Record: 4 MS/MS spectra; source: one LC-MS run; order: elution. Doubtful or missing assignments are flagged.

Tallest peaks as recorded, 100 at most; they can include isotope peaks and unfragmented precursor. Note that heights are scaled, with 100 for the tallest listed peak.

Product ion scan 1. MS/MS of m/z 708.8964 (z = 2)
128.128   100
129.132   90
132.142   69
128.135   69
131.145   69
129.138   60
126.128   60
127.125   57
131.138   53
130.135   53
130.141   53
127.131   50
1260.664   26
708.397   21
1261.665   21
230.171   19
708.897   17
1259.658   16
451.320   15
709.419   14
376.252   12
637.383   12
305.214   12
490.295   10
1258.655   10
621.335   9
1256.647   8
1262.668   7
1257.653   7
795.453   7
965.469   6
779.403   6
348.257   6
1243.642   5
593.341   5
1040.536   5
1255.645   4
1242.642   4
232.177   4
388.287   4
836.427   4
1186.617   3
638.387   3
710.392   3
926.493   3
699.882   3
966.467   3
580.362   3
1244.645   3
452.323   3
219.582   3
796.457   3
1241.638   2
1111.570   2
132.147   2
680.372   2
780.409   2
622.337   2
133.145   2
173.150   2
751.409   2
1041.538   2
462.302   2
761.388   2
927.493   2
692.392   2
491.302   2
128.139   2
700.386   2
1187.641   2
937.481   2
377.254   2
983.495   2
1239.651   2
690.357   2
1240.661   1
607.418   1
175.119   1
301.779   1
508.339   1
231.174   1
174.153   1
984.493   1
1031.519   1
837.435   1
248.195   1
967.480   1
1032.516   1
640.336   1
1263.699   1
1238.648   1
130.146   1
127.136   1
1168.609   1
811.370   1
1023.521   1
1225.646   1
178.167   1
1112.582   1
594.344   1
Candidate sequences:
- [TMTpro]-ANMSAGEK[TMTpro] selected as M+1: very high, 99%
Elemental formula: C47[13C]14H104N12[15N]4O19S | Measured neutral mass: 1415.778 Da (M+1 peak)
Fragment assignments: 126.128: reporter ion; 127.125: reporter ion; 127.131: reporter ion; 127.136: reporter ion; 128.128: reporter ion; 128.135: reporter ion; 128.139: reporter ion; 129.132: reporter ion; 129.138: reporter ion; 130.135: reporter ion; 130.141: reporter ion; 130.146: reporter ion; 131.138: reporter ion; 131.145: reporter ion; 132.142: reporter ion; 132.147: reporter ion; 133.145: reporter ion; 305.214: intact tag; 348.257: a1; 376.252: b1; 377.254: b1 isotope; 451.320: y1; 452.323: y1 isotope; 462.302: a2; 490.295: b2; 491.302: b2 isotope; 580.362: y2; 593.341: a3; 594.344: a3 isotope; 621.335: b3; 622.337: b3 isotope; 637.383: y3; 638.387: y3 isotope; 690.357: b4-18; 699.882: precursor-17(2+); 700.386: precursor-17(2+) isotope; 708.397: precursor(2+); 708.897: precursor(2+) isotope; 751.409: a5; 761.388: b5-18; 779.403: b5; 780.409: b5 isotope; 795.453: y5; 796.457: y5 isotope; 836.427: b6; 837.435: b6 isotope; 926.493: y6; 927.493: y6 isotope; 965.469: b7; 966.467: b7 isotope; 1040.536: y7; 1041.538: y7 isotope

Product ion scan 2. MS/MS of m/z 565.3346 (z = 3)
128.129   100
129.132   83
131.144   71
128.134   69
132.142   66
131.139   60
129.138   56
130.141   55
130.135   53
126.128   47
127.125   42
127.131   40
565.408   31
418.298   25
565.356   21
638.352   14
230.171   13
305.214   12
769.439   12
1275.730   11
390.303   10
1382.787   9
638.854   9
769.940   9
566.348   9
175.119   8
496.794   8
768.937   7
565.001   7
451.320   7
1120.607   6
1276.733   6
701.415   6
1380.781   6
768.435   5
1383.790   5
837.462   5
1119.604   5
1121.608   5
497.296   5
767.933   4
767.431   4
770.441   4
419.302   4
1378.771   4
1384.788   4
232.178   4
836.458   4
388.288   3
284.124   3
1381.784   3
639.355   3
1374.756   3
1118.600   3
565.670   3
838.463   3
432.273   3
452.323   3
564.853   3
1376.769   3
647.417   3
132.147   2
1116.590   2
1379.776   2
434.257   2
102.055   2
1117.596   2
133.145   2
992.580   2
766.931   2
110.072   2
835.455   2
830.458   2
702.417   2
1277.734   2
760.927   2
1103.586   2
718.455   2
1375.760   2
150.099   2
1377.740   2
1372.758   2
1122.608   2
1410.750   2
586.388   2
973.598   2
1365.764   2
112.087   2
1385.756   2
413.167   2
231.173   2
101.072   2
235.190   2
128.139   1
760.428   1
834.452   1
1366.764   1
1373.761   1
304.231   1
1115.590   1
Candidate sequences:
- [TMTpro]-LPADEQAGK[TMTpro]R selected as M+1: very high, 99%
Elemental formula: C61[13C]14H127N17[15N]4O22 | Measured neutral mass: 1692.982 Da (M+1 peak)
Fragment assignments: 101.072: Q immonium; 102.055: E immonium; 112.087: R-17 immonium; 126.128: reporter ion; 127.125: reporter ion; 127.131: reporter ion; 128.129: reporter ion; 128.134: reporter ion; 128.139: reporter ion; 129.132: reporter ion; 129.138: reporter ion; 130.135: reporter ion; 130.141: reporter ion; 131.139: reporter ion; 131.144: reporter ion; 132.142: reporter ion; 132.147: reporter ion; 133.145: reporter ion; 175.119: y1; 284.124: PAD internal; 305.214: intact tag; 390.303: a1; 413.167: PADE internal; 418.298: b1; 419.302: b1 isotope; 432.273: y5(2+); 496.794: y6(2+); 497.296: y6(2+) isotope; 565.001: precursor(3+); 586.388: b3; 638.352: y9(2+); 638.854: y9(2+) isotope; 639.355: y9(2+) 2nd isotope; 647.417: y3-17; 701.415: b4; 702.417: b4 isotope; 718.455: y4-17; 830.458: b5; 992.580: y6

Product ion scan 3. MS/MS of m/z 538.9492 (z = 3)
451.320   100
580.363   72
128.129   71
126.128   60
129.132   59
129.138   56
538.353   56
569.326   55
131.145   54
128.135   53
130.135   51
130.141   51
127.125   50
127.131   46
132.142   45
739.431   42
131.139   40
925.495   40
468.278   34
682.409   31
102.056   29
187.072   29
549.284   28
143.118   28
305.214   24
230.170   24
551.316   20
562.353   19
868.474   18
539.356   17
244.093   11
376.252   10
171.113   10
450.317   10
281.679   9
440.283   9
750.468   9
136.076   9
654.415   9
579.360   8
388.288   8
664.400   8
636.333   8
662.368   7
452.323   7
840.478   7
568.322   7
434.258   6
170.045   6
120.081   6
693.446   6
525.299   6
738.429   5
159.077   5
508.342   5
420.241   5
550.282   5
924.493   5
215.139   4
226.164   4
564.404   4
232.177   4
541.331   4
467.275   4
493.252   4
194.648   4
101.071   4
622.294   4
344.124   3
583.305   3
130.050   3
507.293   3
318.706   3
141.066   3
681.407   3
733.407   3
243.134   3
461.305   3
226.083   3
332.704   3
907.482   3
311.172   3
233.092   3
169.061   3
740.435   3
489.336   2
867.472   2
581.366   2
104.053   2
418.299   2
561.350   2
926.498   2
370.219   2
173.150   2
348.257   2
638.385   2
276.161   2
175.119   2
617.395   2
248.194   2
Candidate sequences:
- [TMTpro]-AMEVSGIEGNFR selected as M+1: low, 60%
Measured neutral mass: 1613.826 Da (M+1 peak)
Fragment assignments: 102.056: E immonium; 104.053: M immonium; 120.081: F immonium; 126.128: reporter ion; 127.125: reporter ion; 127.131: reporter ion; 128.129: reporter ion; 128.135: reporter ion; 129.132: reporter ion; 129.138: reporter ion; 130.135: reporter ion; 130.141: reporter ion; 131.139: reporter ion; 131.145: reporter ion; 132.142: reporter ion; 175.119: y1; 305.214: intact tag; 348.257: a1; 376.252: b1; 493.252: y4; 507.293: b2; 622.294: y5; 636.333: b3

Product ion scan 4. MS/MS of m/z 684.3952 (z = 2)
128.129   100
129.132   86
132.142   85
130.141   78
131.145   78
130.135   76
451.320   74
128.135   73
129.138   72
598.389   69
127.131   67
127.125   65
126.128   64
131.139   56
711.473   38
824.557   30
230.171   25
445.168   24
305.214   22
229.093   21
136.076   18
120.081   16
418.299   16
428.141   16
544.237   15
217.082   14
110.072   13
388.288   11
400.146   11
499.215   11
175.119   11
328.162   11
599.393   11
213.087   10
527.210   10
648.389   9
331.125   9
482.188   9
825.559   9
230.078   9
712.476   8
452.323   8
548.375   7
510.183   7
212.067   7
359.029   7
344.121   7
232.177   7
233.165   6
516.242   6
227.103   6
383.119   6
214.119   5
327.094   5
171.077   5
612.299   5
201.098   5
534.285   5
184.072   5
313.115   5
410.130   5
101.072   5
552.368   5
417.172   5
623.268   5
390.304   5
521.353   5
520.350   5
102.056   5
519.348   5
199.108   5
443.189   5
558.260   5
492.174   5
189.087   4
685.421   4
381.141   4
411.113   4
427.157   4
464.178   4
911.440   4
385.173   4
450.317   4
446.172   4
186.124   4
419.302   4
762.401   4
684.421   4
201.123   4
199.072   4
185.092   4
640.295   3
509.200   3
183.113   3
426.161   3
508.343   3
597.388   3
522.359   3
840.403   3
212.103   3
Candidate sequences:
- TDNNVLLFK[TMTpro]: very high, 99%
Elemental formula: C56[13C]7H103N13[15N]2O18 | Measured neutral mass: 1366.776 Da
Fragment assignments: 120.081: F immonium; 126.128: reporter ion; 127.125: reporter ion; 127.131: reporter ion; 128.129: reporter ion; 128.135: reporter ion; 129.132: reporter ion; 129.138: reporter ion; 130.135: reporter ion; 130.141: reporter ion; 131.139: reporter ion; 131.145: reporter ion; 132.142: reporter ion; 186.124: NV-28 internal; 189.087: a2; 199.072: b2-18; 201.098: NN-28 internal; 214.119: NV internal; 217.082: b2; 229.093: NN internal; 230.078: DN internal; 305.214: intact tag; 313.115: b3-18; 328.162: NNV internal; 331.125: b3; 344.121: DNN internal; 417.172: a4; 427.157: b4-18; 428.141: b4-17; 443.189: DNNV internal; 445.168: b4; 446.172: b4 isotope; 451.320: y1; 452.323: y1 isotope; 516.242: a5; 527.210: b5-17; 544.237: b5; 598.389: y2; 599.393: y2 isotope; 640.295: b6-17; 711.473: y3; 712.476: y3 isotope; 824.557: y4; 825.559: y4 isotope

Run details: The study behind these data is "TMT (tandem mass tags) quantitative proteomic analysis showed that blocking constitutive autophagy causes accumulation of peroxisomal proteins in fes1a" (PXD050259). This one is from Arabidopsis thaliana. Experimental condition: material: seedlings; medium: MS solid medium. The digesting enzyme was trypsin. Data were collected with HCD fragmentation on Q Exactive HF.